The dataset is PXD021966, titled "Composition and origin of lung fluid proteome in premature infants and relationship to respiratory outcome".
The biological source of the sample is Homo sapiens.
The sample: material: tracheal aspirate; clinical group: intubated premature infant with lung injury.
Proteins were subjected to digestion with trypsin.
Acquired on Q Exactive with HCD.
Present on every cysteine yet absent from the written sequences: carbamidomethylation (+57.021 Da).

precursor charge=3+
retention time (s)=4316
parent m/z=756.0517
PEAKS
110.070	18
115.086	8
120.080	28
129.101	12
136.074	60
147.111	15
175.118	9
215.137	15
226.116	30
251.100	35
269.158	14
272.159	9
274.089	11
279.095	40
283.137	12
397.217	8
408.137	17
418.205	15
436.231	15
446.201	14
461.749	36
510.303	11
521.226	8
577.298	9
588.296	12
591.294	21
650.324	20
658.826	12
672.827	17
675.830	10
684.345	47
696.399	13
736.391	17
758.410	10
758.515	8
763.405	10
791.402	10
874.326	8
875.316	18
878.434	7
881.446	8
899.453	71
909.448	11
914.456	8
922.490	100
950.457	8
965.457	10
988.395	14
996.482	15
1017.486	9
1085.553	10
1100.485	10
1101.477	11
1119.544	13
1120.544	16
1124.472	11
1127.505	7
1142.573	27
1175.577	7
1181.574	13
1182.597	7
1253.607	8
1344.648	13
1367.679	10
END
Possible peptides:
1) HKLDELYPQGYPESVIQHL (0.99)
Elemental formula: C104H156N26O31
Calculated mass: 2265.1430 Da
Explained intensity: 54%
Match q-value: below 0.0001
Protein: Mesothelin (MSLN, Q13421)
Location: 354-372
Observed mass: 2265.133 Da
Termini: one end was not made by the enzyme
Assignments: 922.490 y8; 899.453 b7; 136.074 immonium Y; 684.345 y12(2+); 461.749 y8(2+); 226.116 internal PQ; 1142.573 y10; 591.294 b10(2+); 110.070 immonium H; 672.827 b11(2+); 736.391 b6; 269.158 y2; 446.201 internal YPQG; 696.399 y6; 1344.648 b11; 1181.574 b10; 283.137 internal PQG; 510.303 y4; 1367.679 y12; 675.830 y12-NH3(2+); 1085.553 y9; 881.446 b7-H2O; 1253.607 y11-NH3; 397.217 y3; 878.434 y15-NH3(2+)